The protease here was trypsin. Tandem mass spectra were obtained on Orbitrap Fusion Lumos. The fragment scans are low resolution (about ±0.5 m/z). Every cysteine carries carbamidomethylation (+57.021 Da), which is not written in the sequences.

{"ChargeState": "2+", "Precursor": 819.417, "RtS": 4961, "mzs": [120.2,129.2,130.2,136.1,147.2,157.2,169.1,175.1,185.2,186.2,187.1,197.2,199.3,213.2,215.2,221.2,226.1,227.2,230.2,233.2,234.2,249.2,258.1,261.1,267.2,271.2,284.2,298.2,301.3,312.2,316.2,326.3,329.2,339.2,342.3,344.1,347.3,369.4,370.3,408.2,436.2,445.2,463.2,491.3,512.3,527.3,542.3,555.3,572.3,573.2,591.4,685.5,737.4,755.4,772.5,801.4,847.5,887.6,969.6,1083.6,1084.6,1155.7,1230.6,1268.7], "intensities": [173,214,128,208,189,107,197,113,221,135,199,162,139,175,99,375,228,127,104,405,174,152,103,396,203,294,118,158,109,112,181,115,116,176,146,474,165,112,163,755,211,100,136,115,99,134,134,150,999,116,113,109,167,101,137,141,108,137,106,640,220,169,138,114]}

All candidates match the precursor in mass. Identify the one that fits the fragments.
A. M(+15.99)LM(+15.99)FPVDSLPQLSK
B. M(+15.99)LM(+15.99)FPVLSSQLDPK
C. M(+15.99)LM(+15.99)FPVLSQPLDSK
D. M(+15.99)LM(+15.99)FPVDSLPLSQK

A; M(+15.99)LM(+15.99)FPVDSLPQLSK. Per candidate, the matched b and y ions number 13 for A, 8 for B, 9 for C and 11 for D.

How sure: 0.99
Fragment annotation: y1 147.2, y2 234.2, y3 347.3, y5 572.3, y6 685.5, y7 772.5, y8 887.6, y10 1083.6, y10^2 542.3, y11 1230.6, b2 261.1, b3 408.2, y1-H2O 129.2, y3-H2O 329.2, y7-NH3 755.4, a2 233.2, a4 527.3, b4 or y5-NH3 555.3, y5 13C 573.2, y10 13C 1084.6